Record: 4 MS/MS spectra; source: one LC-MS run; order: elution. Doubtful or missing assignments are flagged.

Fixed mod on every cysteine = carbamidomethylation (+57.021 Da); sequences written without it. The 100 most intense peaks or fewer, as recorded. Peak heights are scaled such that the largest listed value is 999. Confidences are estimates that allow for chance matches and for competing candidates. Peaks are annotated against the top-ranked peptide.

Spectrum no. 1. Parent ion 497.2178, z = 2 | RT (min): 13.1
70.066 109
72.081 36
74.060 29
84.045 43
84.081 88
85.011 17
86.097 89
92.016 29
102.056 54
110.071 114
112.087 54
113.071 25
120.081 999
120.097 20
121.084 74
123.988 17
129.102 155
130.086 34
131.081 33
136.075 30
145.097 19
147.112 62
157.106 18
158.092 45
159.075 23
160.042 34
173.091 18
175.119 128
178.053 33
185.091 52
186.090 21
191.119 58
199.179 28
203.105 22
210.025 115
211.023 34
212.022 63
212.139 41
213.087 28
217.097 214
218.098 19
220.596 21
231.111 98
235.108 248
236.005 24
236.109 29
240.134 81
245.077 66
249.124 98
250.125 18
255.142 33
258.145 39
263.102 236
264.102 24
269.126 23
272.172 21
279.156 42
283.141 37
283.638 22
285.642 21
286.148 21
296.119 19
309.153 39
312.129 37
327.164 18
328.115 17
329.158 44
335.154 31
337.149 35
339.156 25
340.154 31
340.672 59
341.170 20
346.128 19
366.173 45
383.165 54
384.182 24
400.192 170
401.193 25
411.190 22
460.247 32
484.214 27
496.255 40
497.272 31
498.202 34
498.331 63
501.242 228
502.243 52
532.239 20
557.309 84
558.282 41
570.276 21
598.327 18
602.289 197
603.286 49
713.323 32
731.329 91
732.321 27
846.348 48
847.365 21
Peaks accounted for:
175.119: y_1
329.158: y_3
400.192: y_4
501.242: y_5
602.289: y_6
731.329: y_7
366.173: y_7²⁺
846.348: y_8
263.102: b_2
158.092: y_1-NH3
312.129: y_3-NH3
383.165: y_4-NH3
484.214: y_5-NH3
713.323: y_7-H2O
235.108: a_2
145.097: internal TA-CO
173.091: internal TA
245.077: internal DE
74.060: imm. T
84.045: imm. E-H2O
102.056: imm. E
112.087: imm. R-NH3
120.081: imm. F
121.084: imm. F 13C
236.109: a_2 13C
401.193: y_4 13C
502.243: y_5 13C
603.286: y_6 13C
Suggested sequence: FDETTAD(-18.01)GR, 0.85; alternatively something unlisted, 0.15
Monoisotopic mass: 992.4199 Da
Cleavages seen: 7 of 8
Taxon: Mus musculus

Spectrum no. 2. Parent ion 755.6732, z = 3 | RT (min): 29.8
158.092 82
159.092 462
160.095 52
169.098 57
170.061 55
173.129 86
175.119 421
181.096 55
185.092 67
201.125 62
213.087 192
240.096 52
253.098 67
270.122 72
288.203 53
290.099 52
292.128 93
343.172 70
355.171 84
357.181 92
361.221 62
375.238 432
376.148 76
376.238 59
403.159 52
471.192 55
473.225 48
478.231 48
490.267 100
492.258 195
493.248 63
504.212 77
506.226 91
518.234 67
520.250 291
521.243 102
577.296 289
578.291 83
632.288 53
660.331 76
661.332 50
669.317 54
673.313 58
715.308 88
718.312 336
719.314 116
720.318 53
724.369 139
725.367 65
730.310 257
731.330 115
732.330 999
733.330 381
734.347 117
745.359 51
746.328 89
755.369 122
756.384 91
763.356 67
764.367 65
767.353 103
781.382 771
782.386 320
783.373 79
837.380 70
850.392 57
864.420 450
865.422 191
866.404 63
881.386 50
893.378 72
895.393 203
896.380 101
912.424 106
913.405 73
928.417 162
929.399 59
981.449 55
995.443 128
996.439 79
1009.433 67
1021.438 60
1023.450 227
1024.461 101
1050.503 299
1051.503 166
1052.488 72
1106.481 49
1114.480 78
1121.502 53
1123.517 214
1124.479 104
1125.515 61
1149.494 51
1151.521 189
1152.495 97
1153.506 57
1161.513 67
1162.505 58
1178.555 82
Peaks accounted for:
175.119: y_1
288.203: y_2
375.238: y_3
490.267: y_4
577.296: y_5
724.369: y_6
781.382: y_7
928.417: y_8
1114.480: y_9
767.353: y_12²⁺
357.181: b_3
520.250: b_4
732.330: b_6
895.393: b_7
1023.450: b_8
1151.521: b_9
158.092: y_1-NH3
864.420: y_8-CH4SO
1050.503: y_9-CH4SO
1178.555: y_10-CH4SO
715.308: b_6-NH3
492.258: a_4
1123.517: a_9
173.129: internal SI-CO
185.092: internal PD-CO
201.125: internal SI
213.087: internal PD
290.099: internal SDS
292.128: internal YQ
376.148: internal YPD
504.212: internal PDYQ
159.092: imm. W
160.095: imm. W 13C
725.367: y_6 13C
733.330: b_6 13C
782.386: y_7 13C
865.422: y_8-CH4SO 13C
1024.461: b_8 13C
1051.503: y_9-CH4SO 13C
Suggested sequence: RGE(+14.02)YPDYQQWM(+15.99)GFSDSIR, 0.75; alternatively something unlisted, 0.25

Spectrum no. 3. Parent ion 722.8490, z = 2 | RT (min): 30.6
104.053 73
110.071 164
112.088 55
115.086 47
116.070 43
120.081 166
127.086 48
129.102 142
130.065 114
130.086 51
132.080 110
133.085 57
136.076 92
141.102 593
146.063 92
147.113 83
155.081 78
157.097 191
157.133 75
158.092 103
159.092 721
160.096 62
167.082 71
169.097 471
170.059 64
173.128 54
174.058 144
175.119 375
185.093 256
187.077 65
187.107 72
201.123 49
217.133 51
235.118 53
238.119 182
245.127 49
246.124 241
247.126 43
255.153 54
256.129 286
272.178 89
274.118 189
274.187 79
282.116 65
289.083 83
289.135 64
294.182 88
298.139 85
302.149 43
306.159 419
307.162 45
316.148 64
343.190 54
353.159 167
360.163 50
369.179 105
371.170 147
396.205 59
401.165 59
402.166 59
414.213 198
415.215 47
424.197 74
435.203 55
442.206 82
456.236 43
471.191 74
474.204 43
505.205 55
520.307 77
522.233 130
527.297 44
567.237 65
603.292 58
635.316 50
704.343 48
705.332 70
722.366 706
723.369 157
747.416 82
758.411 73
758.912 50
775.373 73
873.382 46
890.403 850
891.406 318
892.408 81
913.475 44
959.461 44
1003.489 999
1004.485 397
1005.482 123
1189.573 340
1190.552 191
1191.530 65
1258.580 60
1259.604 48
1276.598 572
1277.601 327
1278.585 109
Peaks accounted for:
175.119: y_1
306.159: y_2
435.203: y_3
522.233: y_4
635.316: y_5
775.373: y_7
890.403: y_8
1003.489: y_9
1189.573: y_10
1276.598: y_11
169.097: b_2
256.129: b_3
442.206: b_4
158.092: y_1-NH3
289.135: y_2-NH3
505.205: y_4-NH3
873.382: y_8-NH3
1258.580: y_11-H2O
238.119: b_3-H2O
424.197: b_4-H2O
141.102: a_2
414.213: a_4
157.097: internal PS-CO
167.082: internal PS-H2O
173.128: internal LS-CO
185.093: internal PS
201.123: internal LS
246.124: internal SW-CO
274.118: internal SW
353.159: internal PSW-H2O
369.179: internal IDT(-18.01)G
371.170: internal PSW
104.053: imm. M
112.088: imm. R-NH3
159.092: imm. W
160.096: imm. W 13C
247.126: internal SW-CO 13C
307.162: y_2 13C
415.215: a_4 13C
891.406: y_8 13C
892.408: y_8 13C2
1004.485: y_9 13C
1005.482: y_9 13C2
1277.601: y_11 13C
Suggested sequence: APSWIDT(-18.01)GLSEMR, 0.45; alternatively APSWID(-18.01)TGLSEMR, 0.45
Same sequence; the site is what is uncertain.
Taxon: Mus musculus

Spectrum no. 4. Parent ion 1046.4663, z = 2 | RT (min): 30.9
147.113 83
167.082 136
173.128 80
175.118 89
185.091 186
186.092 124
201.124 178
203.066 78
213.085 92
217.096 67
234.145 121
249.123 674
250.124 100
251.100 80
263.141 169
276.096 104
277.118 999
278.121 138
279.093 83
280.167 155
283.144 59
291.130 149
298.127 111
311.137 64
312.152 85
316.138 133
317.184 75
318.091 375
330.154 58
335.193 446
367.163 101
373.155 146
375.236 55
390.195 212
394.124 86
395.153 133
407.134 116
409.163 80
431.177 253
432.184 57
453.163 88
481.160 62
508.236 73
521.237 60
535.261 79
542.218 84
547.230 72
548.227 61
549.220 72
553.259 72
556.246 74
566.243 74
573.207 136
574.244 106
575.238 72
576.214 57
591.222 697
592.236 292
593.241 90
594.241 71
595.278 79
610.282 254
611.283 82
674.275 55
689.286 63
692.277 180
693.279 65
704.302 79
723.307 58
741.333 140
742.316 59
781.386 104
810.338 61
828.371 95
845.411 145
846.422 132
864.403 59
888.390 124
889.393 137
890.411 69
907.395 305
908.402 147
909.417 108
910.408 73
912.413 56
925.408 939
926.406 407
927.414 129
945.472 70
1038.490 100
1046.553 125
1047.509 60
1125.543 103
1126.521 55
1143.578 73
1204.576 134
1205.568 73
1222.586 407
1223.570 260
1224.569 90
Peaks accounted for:
147.113: y_1
234.145: y_2
335.193: y_3
553.259: y_4
610.282: y_5
741.333: y_6
828.371: y_7
925.408: y_8
1038.490: y_9
1125.543: y_10
1222.586: y_11
277.118: b_2
390.195: b_3
317.184: y_3-H2O
535.261: y_4-H2O
723.307: y_6-H2O
810.338: y_7-H2O
907.395: y_8-H2O
1204.576: y_11-H2O
742.316: y_13-NH3²⁺
574.244: b_5-H2O
689.286: b_6-H2O
249.123: a_2
167.082: internal PS-H2O
173.128: internal LS-CO
185.091: internal PS
201.124: internal LS
203.066: internal SD
276.096: internal GW(+31.99)
318.091: internal SDD
373.155: internal PSMG
394.124: internal DDY
431.177: internal LSDD
481.160: internal SDDY
591.222: internal PSMGW(+31.99)
250.124: a_2 13C
278.121: b_2 13C
432.184: internal LSDD 13C
611.283: y_5 13C
908.402: y_8-H2O 13C
926.406: y_8 13C
927.414: y_8 13C2
Suggested sequence: FELSDDYPSLPSMGW(+31.99)TSK, 0.90
Monoisotopic mass: 2090.9143 Da
Cleavages seen: 13 of 17
Taxon: Mus musculus

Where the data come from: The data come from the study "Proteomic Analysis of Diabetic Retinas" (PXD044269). Source species: Mus musculus. The study asks how diabetes changes the retinal proteome and O-glycoproteome in mice. Retinas from streptozotocin-induced diabetic and vehicle-treated control mice were taken 12 weeks after injection and analysed by global GeLC-MS/MS proteomics, with a separate O-glycan enriched workflow. Proteins were digested with trypsin. Spectra from LTQ Orbitrap Velos, fragmentation method HCD.